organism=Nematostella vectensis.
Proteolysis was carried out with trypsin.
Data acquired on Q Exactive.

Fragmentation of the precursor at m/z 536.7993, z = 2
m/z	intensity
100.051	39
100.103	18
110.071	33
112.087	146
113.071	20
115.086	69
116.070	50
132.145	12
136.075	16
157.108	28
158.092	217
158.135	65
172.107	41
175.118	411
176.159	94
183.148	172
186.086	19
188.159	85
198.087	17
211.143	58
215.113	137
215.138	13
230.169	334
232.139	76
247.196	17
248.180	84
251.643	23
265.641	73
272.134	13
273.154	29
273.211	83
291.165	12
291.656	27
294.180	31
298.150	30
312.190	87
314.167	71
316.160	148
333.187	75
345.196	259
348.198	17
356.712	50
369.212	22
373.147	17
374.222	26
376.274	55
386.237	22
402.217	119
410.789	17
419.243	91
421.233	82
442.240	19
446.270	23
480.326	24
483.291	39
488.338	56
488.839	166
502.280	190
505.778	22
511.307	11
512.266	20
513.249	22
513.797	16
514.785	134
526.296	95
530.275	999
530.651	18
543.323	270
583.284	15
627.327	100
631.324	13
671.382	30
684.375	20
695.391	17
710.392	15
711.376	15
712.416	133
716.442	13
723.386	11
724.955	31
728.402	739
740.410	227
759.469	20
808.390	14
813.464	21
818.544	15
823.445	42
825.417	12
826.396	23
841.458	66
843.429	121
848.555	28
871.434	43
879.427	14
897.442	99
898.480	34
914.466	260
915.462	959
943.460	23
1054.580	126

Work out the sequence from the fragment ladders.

For the precursor at m/z 536.7993 in charge state 2+, the neutral mass is 1071.584 Da.

The y series goes from the C-terminus, and its starting value is water plus a proton (19.018):
y1 175.118: +156.100 = R
y2 232.139: +57.021 = G
y3 333.187: +101.048 = T
y4 446.270: +113.083 = L/I
y5 543.323: +97.053 = P
y6 671.382: +128.059 = Q
y7 728.402: +57.020 = G
The gap from the last y ion to the whole peptide (MH+) is 344.19, which corresponds to D with the terminal +229.16

b series from the N-terminal end, starting value H+ (1.007):
b1 345.196: +344.189 = D with the terminal +229.16
b2 402.217: +57.021 = G
b3 530.275: +128.058 = Q
b4 627.327: +97.052 = P
b5 740.410: +113.083 = L/I
b6 841.458: +101.048 = T
b7 898.480: +57.022 = G
Remaining mass between the last b ion and MH+ - H2O: 156.10 = R

We match the spectrum to [TMT6plex]-DGQPITGR, calculated mass 1071.588 Da. These steps cannot tell L from I.

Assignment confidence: near certain, 99%
Fragment assignments:
immonium R-NH3: 112.087
y1-H2O: 157.108
y1-NH3: 158.092
y1: 175.118
internal-PI-CO: 183.148
internal-GQ: 186.086
internal-PI: 211.143
y2-NH3: 215.113
internal-IT: 215.138
whole tag: 230.169
y2: 232.139
internal-PIT-H2O: 294.180
internal-PIT: 312.190
y3-NH3: 316.160
y3: 333.187
b1: 345.196
internal-PITG: 369.212
a2: 374.222
b2: 402.217
y4: 446.270
a3: 502.280
b3-H2O: 512.266
b3-NH3: 513.249
y5-NH3: 526.296
b3: 530.275
y5: 543.323
b4: 627.327
y6: 671.382
y7-H2O: 710.392
y7-NH3: 711.376
a5: 712.416
b5-NH3: 723.386
y7: 728.402
b5: 740.410
a6: 813.464
b6-H2O: 823.445
b6: 841.458
b7: 898.480